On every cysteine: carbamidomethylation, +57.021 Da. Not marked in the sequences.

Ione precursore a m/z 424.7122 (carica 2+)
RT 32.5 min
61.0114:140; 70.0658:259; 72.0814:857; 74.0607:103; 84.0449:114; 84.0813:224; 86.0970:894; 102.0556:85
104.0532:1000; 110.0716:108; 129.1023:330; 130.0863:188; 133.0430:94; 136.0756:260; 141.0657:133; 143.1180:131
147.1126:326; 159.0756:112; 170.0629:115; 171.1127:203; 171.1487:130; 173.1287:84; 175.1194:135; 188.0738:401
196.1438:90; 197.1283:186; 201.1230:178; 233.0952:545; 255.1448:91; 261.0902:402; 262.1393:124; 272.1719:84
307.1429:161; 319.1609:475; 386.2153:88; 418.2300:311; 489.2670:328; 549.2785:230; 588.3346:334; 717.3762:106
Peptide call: MEVAVGDK
Probability: 99%
Formula: C35H61N9O13S
Theoretical neutral mass: 847.4110 Da
Precursor error: -1.3 ppm
Backbone bonds with an ion: 7 of 7
Ion assignments: Imm-V at 72.0814, Imm-E-H2O at 84.0449, Imm-K-NH3 at 84.0813, Imm-E at 102.0556, Imm-M at 104.0532, y1-H2O at 129.1023, y1-NH3 at 130.0863, internal VA-CO at 143.1180, y1 at 147.1126, internal VA at 171.1127, a2 at 233.0952, b2 at 261.0902, y2 at 262.1393, y3 at 319.1609, y4 at 418.2300, y5 at 489.2670, y6 at 588.3346, y7 at 717.3762

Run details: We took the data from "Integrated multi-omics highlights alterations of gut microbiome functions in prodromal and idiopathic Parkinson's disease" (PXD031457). Conditions of this sample: organism: human gut metagenome; material: feces. Digestion: trypsin. MS used: Q Exactive HF.